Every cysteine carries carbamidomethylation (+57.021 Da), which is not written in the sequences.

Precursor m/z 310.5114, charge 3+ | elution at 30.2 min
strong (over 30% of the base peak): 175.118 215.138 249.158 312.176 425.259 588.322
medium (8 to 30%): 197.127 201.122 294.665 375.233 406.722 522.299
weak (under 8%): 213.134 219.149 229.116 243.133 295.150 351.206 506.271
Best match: VELYLHR (confidence 0.98)
Chemical formula: C43H68N12O11 | Precursor error: -0.7 ppm | Intensity explained: 83% | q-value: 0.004 | Order taken from the database: V1-E2
Fragment matches:
y1	175.118
a2	201.122
y3++	213.134
internal-EL-CO	215.138
b2	229.116
internal-EL	243.133
y4++	294.665
y2-NH3	295.150
y2	312.176
y5++	351.206
y6-H2O++	406.722
y3	425.259
y4	588.322

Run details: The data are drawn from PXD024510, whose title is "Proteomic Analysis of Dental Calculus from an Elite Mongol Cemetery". Sample details: organism: Homo sapiens; material: dental calculus (archaeological); extract: SP3 protein extraction, trypsin digest. Proteins were cut into peptides with trypsin. Instrument | Q Exactive.